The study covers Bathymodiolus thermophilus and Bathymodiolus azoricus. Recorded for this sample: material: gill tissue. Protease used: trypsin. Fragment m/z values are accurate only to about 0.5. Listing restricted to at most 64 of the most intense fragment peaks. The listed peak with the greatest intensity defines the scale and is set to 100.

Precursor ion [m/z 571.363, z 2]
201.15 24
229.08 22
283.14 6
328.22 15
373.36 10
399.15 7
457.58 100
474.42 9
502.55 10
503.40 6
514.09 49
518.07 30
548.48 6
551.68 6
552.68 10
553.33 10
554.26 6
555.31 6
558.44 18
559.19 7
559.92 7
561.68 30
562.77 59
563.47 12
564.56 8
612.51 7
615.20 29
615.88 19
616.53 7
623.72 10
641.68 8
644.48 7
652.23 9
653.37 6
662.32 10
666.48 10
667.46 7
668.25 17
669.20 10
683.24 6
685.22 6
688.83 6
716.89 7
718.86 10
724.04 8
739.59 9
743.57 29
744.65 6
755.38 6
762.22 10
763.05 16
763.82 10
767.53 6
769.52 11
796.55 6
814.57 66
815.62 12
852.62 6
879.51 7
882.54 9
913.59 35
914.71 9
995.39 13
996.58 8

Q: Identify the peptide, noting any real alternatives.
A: DIVAKLELLK (almost certain, 99%)

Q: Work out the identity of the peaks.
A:
  201.15 a2
  229.08 b2
  328.22 b3
  373.36 y3
  457.58 y8(2+)
  514.09 y9(2+)
  562.77 precursor-18(2+)
  612.51 a6
  743.57 y6
  744.65 y6 iso1
  769.52 b7
  796.55 y7-18
  814.57 y7
  815.62 y7 iso1
  882.54 b8
  913.59 y8
  914.71 y8 iso1

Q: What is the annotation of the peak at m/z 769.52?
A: m/z 769.52, ion b7, the first 7 residues (DIVAKLE), charge 1+.

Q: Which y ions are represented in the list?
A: y3, y6, y7, y8 and y9.